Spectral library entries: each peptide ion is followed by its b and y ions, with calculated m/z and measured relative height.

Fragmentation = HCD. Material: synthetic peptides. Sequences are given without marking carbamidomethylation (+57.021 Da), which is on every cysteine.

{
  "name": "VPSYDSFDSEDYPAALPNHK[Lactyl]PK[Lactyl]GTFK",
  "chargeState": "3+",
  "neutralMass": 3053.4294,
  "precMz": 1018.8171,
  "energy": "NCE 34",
  "productMz": [147.113,197.128,284.160,294.181,452.250,543.801,562.251,649.349,652.366,749.419,825.454,906.986,911.378,949.535,998.410,1072.537,1086.594,1130.050,1242.480,1247.100,1297.690,1405.543,1410.774,1649.901],
  "rel_int": [27,21,11,13,14,8,9,23,10,100,18,10,13,36,11,10,21,8,27,9,88,22,14,20],
  "ann": ["y1","b2","b3","y2","y4","y8++","b5","y10++","y5","y6","y14++","y15++","b8","y7","b9","y18++","y8","y19++","b11","y21++","y10","b12","y11","y14"]
}

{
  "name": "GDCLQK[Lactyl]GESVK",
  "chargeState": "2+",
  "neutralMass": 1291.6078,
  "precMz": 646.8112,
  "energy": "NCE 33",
  "productMz": [147.113,173.056,246.181,333.086,333.213,424.230,446.170,462.256,480.772,519.277,560.787,573.758,719.393,831.367,847.452,960.536],
  "rel_int": [40,18,13,9,37,3,2,10,3,97,2,2,100,4,81,59],
  "ann": ["y1","b2","y2","b3","y3","y7++","b4","y4","y8++","y5","y9++","b10++","y6","b7","y7","y8"]
}

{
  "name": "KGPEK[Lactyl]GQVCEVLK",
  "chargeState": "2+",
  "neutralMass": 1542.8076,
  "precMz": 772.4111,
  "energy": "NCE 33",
  "productMz": [147.113,260.197,359.265,412.219,448.745,612.335,708.364,797.415,896.484],
  "rel_int": [100,81,22,15,12,26,45,36,50],
  "ann": ["y1","y2","y3","b4","b8++","b5","y12++","b7","b8"]
}

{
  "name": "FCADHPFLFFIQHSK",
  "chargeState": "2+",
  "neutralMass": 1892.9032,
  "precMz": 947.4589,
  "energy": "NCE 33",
  "productMz": [147.113,234.145,308.106,371.204,494.170,499.262,612.346,631.229,728.282,988.435,1135.503,1263.688,1282.571,1395.655,1523.714],
  "rel_int": [35,44,45,97,32,29,23,100,16,42,56,78,50,25,20],
  "ann": ["y1","y2","b2","y3","b4","y4","y5","b5","b6","b8","b9","y10","b10","b11","b12"]
}

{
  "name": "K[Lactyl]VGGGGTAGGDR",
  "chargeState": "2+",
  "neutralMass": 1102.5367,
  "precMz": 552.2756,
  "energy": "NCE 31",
  "productMz": [175.119,290.146,300.192,315.166,347.167,357.213,379.196,404.189,414.235,452.218,465.220,475.226,528.278,576.274,629.325,633.295,690.317,747.338,804.359,903.428],
  "rel_int": [19,2,13,3,1,7,1,6,1,2,1,2,1,1,1,5,5,9,100,12],
  "ann": ["y1","y2","b2","b7++","y3","b3","b9++","y4","b4","y11++","b11++","y5","b6","y6","b7","y7","y8","y9","y10","y11"]
}

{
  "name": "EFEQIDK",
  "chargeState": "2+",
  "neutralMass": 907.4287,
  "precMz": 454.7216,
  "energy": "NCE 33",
  "productMz": [147.113,262.140,277.118,375.224,390.200,503.282,632.325,647.304,779.393],
  "rel_int": [51,100,6,46,2,22,37,3,7],
  "ann": ["y1","y2","b2","y3","y6++","y4","y5","b5","y6"]
}

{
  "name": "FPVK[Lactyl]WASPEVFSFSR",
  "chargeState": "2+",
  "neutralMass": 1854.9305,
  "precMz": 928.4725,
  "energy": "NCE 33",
  "productMz": [175.119,245.128,262.151,344.197,409.219,436.219,496.251,544.313,643.320,730.392,742.388,801.429,854.938,871.431,888.461,968.484,1055.516,1126.553,1312.632,1512.748,1611.817],
  "rel_int": [10,35,3,18,2,1,8,33,10,9,13,6,4,3,3,54,68,92,100,39,17],
  "ann": ["y1","b2","y2","b3","y3","y7++","y4","b4","y5","b5","y6","b6","y14++","y7","b7","y8","y9","y10","y11","y12","y13"]
}

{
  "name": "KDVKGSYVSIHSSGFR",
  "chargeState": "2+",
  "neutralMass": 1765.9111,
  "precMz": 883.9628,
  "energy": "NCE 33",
  "productMz": [175.119,379.209,466.241,553.273,690.332,890.448,989.516,1239.612,1296.633],
  "rel_int": [91,14,32,55,73,100,32,19,56],
  "ann": ["y1","y3","y4","y5","y6","y8","y9","y11","y12"]
}